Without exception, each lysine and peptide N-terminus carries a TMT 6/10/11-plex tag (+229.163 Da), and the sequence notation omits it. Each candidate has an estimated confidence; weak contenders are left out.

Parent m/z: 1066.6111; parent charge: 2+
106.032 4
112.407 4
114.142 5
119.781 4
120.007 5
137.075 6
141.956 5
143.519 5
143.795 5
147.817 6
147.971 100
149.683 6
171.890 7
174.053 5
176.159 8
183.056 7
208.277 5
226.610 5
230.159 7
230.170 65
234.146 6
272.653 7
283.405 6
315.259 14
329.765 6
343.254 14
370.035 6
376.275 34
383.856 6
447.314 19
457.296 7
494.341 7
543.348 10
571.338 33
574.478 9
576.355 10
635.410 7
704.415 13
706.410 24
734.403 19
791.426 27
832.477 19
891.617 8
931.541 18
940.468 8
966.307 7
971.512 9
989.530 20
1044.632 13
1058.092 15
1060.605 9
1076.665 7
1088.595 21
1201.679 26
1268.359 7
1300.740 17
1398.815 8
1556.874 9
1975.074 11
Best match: LGGNYGPTVLVQQEAK
Reliability: firm, 99%
Mods: only the fixed ones
Molecular formula: C90[13C]8H160N22[15N]2O28
Share of listed intensity explained: 61%
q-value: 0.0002
Source protein: Branched-chain-amino-acid aminotransferase (BCAT2, A0A8C0RJF8)
Organism: Canis lupus
Measured neutral mass: 2131.208 Da
What each peak is: {"376.275": "y1", "447.314": "y2", "576.355": "y3", "704.415": "y4", "832.477": "y5", "931.541": "y6", "1044.632": "y7", "1398.815": "y11", "343.254": "b1", "457.296": "b3", "571.338": "b4", "734.403": "b5", "791.426": "b6", "989.530": "b8", "1088.595": "b9", "1201.679": "b10", "1300.740": "b11", "1556.874": "b13", "971.512": "b8-H2O", "315.259": "a1", "543.348": "a4", "706.410": "a5", "1060.605": "a9", "1058.092": "precursor-NH3^2+", "230.170": "intact tag"}

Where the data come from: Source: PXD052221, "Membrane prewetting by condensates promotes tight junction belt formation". This sample is of Canis lupus familiaris origin. Conditions of this sample: strain: MDCK-II. Digestion enzyme: trypsin. The measurements were made on Orbitrap Fusion Lumos.